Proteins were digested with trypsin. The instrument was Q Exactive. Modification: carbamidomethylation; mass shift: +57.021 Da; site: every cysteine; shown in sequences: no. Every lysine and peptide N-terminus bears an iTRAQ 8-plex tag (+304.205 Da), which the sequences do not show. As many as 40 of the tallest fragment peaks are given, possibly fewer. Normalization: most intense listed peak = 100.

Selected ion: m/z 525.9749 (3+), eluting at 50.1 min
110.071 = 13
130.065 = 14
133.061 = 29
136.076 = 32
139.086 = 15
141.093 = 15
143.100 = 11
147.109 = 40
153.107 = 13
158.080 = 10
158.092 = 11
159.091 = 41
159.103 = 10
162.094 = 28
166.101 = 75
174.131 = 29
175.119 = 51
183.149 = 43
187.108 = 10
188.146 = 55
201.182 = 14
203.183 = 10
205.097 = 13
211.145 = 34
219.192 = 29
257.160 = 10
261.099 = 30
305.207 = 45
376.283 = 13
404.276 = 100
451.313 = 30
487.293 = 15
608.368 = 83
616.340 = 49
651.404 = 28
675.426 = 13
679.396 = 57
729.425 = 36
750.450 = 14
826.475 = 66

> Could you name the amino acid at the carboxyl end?
Residue: arginine (R).

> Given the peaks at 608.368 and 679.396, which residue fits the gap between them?
Delta = 71.028; match: alanine (A) (residue mass 71.037).

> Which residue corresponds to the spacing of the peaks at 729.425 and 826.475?
Gap: 97.050 | Match: proline (P) | Residue mass: 97.053

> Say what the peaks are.
158.092 → y1-NH3
175.119 → y1
183.149 → int PL-CO
205.097 → int FG
211.145 → int PL
257.160 → y2-NH3
376.283 → a1
404.276 → b1
487.293 → y4
608.368 → b3
616.340 → y5
679.396 → b4
729.425 → y6
750.450 → b5
826.475 → y7

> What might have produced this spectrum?
VFGAAPLENVVR 0.99

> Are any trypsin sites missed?
There are none.

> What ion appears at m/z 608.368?
Assignment for m/z 608.368: b3, i.e. the first 3 residues (VFG), charge 1+.

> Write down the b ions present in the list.
b1, b3, b4 and b5.